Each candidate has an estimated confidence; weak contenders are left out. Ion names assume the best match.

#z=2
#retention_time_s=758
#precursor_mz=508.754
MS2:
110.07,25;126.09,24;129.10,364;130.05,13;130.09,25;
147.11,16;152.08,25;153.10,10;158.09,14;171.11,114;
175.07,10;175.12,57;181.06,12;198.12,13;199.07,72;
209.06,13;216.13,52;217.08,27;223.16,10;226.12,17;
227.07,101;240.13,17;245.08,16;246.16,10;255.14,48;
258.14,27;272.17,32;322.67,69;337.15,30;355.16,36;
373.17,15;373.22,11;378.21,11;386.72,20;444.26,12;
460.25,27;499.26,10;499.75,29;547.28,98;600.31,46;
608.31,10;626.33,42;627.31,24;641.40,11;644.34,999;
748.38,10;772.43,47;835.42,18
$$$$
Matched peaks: a(1) 130.05; y(1)-NH3 158.09; int SS 175.07; y(1) 175.12; int SK-H2O 198.12; int SK 216.13; a(2) 217.08; b(2)-H2O 227.07; b(2) 245.08; y(2)-NH3 255.14; y(2) 272.17; y(6)++ 322.67; b(3)-H2O 355.16; b(3) 373.17; y(3) 373.22; y(7)-NH3++ 378.21; y(7)++ 386.72; y(4) 460.25; p-H2O++ 499.75; y(5) 547.28; y(6)-H2O 626.33; y(6)-NH3 627.31; y(6) 644.34; y(7) 772.43
Top hit: [+42.0106]-DSKPSSTPR
Estimated probability: 0.99
Alternatives: nothing close
Formula: C41H69N13O17
Matched intensity: 66%
Bonds covered: 7 of 8
From protein: Nucleophosmin (NPM1, P06748)
Taxon: Homo sapiens
Order not shown by the fragments: D1-S2

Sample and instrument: Organism: Homo sapiens. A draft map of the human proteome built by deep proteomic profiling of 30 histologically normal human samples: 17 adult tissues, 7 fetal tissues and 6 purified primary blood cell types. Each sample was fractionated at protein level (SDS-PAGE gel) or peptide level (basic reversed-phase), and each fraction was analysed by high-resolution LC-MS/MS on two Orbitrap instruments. Proteolytic enzyme: trypsin. MS/MS fragmentation: HCD.